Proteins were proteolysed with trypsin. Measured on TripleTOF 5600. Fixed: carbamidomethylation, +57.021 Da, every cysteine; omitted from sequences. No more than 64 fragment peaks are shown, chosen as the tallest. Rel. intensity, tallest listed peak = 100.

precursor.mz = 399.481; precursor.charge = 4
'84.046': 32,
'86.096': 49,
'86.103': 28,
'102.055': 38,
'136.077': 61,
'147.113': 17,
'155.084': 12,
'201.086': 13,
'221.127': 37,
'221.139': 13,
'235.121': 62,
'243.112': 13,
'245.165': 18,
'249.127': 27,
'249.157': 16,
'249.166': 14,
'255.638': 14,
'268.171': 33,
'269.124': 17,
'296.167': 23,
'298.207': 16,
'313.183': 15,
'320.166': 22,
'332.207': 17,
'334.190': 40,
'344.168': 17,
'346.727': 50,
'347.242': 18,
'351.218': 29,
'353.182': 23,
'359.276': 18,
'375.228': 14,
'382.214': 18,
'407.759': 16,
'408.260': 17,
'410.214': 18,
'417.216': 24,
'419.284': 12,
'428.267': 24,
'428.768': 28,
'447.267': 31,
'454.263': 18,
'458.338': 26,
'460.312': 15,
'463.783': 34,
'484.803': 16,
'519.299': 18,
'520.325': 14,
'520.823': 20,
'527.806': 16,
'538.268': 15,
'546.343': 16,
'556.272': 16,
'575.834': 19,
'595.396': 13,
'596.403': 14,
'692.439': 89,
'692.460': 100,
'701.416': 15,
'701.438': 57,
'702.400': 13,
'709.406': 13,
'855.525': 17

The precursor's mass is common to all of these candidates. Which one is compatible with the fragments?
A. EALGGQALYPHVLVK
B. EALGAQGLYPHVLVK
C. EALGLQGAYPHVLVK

EALGGQALYPHVLVK, choice A. Tally of matched b and y ions: 10 for A, 8 for B and 8 for C.

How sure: confident
Matched peaks:
mz,ion
692.44,y6
136.08,imm(Y)
346.73,y6++
86.10,imm(L/I)
334.19,int. PHV
102.06,a1
84.05,imm(E-H2O)
458.34,y4
428.27,y7++
353.18,b4-H2O
296.17,b3-H2O
575.83,y10-NH3++
147.11,y1
855.53,y7
484.80,y8++
298.21,y5++
546.34,int. PHVLV
556.27,b6
538.27,b6-H2O
520.33,y9++
243.11,int. GGQ
201.09,b2
595.40,y5